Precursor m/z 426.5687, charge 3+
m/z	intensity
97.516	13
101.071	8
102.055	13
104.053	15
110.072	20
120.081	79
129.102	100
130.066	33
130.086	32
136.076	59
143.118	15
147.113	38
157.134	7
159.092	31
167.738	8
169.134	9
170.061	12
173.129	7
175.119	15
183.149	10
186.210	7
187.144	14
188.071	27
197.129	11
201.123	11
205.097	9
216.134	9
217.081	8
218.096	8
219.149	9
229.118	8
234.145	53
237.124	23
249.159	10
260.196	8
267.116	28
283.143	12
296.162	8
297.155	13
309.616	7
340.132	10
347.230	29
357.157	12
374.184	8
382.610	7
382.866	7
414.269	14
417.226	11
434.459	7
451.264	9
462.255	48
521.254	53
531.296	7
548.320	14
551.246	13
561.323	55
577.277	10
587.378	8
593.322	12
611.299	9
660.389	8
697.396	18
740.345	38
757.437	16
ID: NMKFPVVDLSK
Reliability: 99%
PTMs: none | Formula: C58H96N14O16S | Error: -0.5 ppm | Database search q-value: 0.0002 | Neutral mass: 1276.684 Da
Ions assigned: {"y(1)-H2O": 129.102, "imm(F)": 120.081, "y(5)": 561.323, "y(2)": 234.145, "b(4)": 521.254, "y(4)": 462.255, "y(1)": 147.113, "y(1)-NH3": 130.086, "y(3)": 347.230, "y(7)": 757.437, "imm(M)": 104.053, "b(3)-NH3": 357.157, "y(2)-H2O": 216.134, "y(6)": 660.389, "a(2)": 218.096, "b(3)": 374.184}

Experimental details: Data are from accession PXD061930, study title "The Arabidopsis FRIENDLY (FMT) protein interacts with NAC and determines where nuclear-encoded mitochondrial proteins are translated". Source species: Arabidopsis thaliana. Proteins were digested with trypsin. Note that the instrument was Q Exactive Plus.